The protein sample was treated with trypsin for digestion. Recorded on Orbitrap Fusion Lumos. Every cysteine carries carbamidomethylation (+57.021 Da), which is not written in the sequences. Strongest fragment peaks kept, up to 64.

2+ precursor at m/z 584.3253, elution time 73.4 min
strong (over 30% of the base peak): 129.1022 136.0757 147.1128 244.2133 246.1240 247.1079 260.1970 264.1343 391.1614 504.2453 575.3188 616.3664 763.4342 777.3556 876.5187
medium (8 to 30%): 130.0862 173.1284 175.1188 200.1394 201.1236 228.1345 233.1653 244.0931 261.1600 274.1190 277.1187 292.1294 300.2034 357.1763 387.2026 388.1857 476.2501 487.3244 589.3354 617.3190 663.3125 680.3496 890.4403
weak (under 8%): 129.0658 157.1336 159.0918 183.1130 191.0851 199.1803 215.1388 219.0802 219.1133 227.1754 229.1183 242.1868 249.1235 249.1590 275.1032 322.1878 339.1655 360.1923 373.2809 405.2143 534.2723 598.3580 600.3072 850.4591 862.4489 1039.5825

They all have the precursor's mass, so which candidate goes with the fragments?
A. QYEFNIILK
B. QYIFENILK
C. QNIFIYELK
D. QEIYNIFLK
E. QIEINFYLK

It is B, QYIFENILK.

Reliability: 99%
What each peak is: y1 at 147.1128, y2 at 260.1970, y3 at 373.2809, y4 at 487.3244, y5 at 616.3664, y6 at 763.4342, y7 at 876.5187, y8 at 1039.5825, b2 at 292.1294, b3 at 405.2143, y1-H2O at 129.1022, y1-NH3 at 130.0862, y2-H2O at 242.1868, y5-H2O at 598.3580, b2-H2O at 274.1190, b2-NH3 at 275.1032, b3-H2O at 387.2026, b3-NH3 at 388.1857, b4-H2O at 534.2723, b5-H2O at 663.3125, b6-H2O at 777.3556, b7-H2O at 890.4403, a2 at 264.1343, precursor-H2O 2+ at 575.3188, internal-IL-CO at 199.1803, internal-NI-CO at 200.1394, internal-IL at 227.1754, internal-NI at 228.1345, internal-IF-CO at 233.1653, internal-EN at 244.0931, internal-FE-CO at 249.1235, internal-IF at 261.1600, internal-FE at 277.1187, internal-ENI-H2O at 339.1655, internal-ENI at 357.1763, internal-FEN at 391.1614, internal-IFEN at 504.2453, immonium Y at 136.0757